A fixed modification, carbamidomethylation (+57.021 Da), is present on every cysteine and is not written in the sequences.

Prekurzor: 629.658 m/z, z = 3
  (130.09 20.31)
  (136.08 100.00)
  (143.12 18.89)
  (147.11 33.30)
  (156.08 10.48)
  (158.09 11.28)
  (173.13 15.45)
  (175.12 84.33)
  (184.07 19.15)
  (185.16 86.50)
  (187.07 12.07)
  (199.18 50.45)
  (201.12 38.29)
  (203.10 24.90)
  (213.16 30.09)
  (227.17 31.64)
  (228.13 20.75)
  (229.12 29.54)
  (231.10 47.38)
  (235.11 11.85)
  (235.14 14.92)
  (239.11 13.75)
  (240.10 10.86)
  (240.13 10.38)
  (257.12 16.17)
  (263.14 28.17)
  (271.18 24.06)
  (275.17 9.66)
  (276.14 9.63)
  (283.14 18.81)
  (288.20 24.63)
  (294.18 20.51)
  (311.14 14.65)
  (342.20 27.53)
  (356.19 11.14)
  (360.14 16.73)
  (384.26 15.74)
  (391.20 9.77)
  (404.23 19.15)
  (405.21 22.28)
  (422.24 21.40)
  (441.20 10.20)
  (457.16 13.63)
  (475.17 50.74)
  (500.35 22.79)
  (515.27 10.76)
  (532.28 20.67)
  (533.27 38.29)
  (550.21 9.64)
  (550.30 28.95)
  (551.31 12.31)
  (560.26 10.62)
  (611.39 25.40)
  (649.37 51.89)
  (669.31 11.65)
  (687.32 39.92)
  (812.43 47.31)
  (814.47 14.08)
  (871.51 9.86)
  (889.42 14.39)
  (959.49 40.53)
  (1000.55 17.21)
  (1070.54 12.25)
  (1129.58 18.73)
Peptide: LVTEEDIQFYVQQFK
Conf.: confident
Other contenders: none in contention
Theoretical neutral mass: 1885.9462 Da; Explained intensity: 46%; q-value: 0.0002; Order taken from the database: L1-V2, T3-D6, I7-Q8
Identified fragments: 130.09 y1-NH3 | 136.08 Imm-Y | 147.11 y1 | 185.16 a2 | 213.16 b2 | 294.18 y2 | 356.19 internal VQQ | 360.14 internal TEE | 391.20 internal YVQ | 404.23 y3-H2O | 405.21 y3-NH3 | 422.24 y3 | 475.17 internal TEED | 532.28 y4-H2O | 533.27 y4-NH3 | 550.30 y4 | 649.37 y5 | 669.31 b6-H2O | 687.32 b6 | 812.43 y6 | 959.49 y7 | 1070.54 y8-NH3

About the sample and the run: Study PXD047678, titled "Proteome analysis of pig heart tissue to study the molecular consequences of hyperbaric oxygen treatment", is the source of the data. Species of origin: Sus scrofa domesticus. Recorded for this sample: material: heart tissue (left ventricle); treatment: control (normobaric ventilation); extract: Triton X-100 insoluble pellet (myofilaments). Enzyme: trypsin. Instrument and fragmentation method: Q Exactive, HCD.